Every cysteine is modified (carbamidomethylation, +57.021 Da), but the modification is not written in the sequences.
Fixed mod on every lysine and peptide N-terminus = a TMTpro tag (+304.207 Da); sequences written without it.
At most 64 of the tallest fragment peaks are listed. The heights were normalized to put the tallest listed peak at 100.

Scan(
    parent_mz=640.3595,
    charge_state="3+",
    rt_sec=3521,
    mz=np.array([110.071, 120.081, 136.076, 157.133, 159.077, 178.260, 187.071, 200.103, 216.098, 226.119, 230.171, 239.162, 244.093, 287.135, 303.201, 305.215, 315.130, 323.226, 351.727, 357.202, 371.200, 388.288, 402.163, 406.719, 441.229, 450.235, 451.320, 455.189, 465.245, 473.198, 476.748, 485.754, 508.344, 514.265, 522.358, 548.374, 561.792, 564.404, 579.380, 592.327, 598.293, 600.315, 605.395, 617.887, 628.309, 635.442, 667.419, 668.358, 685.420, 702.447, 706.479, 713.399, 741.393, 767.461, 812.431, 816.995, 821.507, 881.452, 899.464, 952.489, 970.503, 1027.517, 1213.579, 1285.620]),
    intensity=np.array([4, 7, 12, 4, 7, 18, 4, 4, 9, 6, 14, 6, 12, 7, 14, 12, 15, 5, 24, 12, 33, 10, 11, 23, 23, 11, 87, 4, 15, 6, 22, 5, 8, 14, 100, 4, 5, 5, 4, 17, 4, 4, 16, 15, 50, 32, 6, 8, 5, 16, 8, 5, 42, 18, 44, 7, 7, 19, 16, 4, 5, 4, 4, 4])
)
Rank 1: CYIASAGADALAK (0.99)
Molecular formula: C72[13C]14H141N17[15N]4O25S; Monoisotopic mass: 1918.0479 Da; Error: +4.6 ppm; Share of listed intensity explained: 56%; Protein: Striatin (Strn, O55106); Precursor neutral mass: 1918.057 Da; Order taken from the database: none
Fragment ions: y2 (522.358), y1 (451.320), b2 (628.309), b4 (812.431), b3 (741.393), y3 (635.442), b5-18 (881.452), b5 (899.464), b1 (465.245), internal AGAD (315.130), internal GAD (244.093), imm. Y (136.076), whole tag (305.215), internal SAG (216.098), y4 (706.479), y5 (821.507), internal AS (159.077), internal ASAG (287.135), a3 (713.399), b6 (970.503), b7 (1027.517), internal AD (187.071), b9 (1213.579), b6-18 (952.489), internal AGA (200.103), a2 (600.315)

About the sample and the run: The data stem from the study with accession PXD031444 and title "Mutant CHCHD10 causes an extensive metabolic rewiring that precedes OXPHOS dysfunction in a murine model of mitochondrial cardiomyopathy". Organism: Mus musculus. Conditions of this sample: material: heart. Digestion: trypsin. Spectra were acquired by HCD fragmentation; the instrument was Orbitrap Fusion Lumos.